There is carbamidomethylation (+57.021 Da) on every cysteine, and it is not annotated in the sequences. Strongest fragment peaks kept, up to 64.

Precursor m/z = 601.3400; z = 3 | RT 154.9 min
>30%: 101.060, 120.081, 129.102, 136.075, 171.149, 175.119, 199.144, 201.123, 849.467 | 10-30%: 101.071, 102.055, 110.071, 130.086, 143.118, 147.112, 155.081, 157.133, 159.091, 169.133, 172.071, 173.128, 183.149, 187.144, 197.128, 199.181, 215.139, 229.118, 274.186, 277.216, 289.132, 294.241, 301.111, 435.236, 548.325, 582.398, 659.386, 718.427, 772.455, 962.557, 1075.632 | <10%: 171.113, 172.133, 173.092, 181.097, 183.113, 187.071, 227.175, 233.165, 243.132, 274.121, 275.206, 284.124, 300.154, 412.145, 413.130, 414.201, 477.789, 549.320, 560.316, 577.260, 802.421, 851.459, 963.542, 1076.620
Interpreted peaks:
  147.112 y1 +K
  275.206 y2 +K
  435.236 y3 +C
  548.325 y4 +L
  718.427 y6 +GI
  849.467 y7 +M
  962.557 y8 +I
  1075.632 y9 +L
  802.421 y14^2
  199.144 b2 +VV
  129.102 y1-H2O
  130.086 y1-NH3
  171.149 a2
  300.154 internal GEL
  102.055 immonium E
Possible peptides:
1. VVVENGELIMGILCKK - 0.90
PTMs: only the fixed ones | Molecular formula: C79H140N20O23S2 | Calculated monoisotopic mass: 1800.9842 Da | Matched intensity: 36% | Protein match: DNA-directed RNA polymerase II subunit RPB1 (POLR2A, P24928) | Protein positions: 628-643 | Protein's organism: Homo sapiens | Order taken from the database: V3-E7, G11-I12

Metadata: The sample comes from Homo sapiens. Sample details: material: peripheral blood mononuclear cells; treatment: untreated control; extract: nuclear proteins; method: Q Exactive LC-MS/MS. Protein cleavage by trypsin. Fragmentation technique: HCD.